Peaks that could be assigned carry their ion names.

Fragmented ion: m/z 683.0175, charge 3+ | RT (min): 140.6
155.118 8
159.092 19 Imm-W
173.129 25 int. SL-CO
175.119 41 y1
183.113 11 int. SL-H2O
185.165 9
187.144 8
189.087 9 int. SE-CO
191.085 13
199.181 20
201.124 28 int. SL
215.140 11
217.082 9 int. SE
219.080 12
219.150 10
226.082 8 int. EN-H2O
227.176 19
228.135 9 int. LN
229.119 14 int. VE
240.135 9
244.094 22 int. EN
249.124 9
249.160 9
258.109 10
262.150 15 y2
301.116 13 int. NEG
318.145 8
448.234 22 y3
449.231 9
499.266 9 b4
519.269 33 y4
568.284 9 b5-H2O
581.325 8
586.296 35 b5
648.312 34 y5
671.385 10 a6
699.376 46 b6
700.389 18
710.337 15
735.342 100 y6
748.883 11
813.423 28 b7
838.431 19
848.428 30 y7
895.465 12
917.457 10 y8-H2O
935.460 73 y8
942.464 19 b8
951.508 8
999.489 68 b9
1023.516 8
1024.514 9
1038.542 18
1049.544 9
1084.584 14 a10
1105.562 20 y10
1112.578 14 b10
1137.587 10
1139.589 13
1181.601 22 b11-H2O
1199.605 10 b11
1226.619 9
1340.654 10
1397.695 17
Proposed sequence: RVENSLNEGLSLSEAWSR
Confidence in the match: secure, 99%
Other contenders: none found
PTMs: none | Formula: C86H139N27O31 | Calculated mass: 2046.0130 Da | Error: +8.6 ppm | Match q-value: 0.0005 | Residues the ladder does not order: R1-N4

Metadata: Enzyme: trypsin. The instrument used was Q Exactive.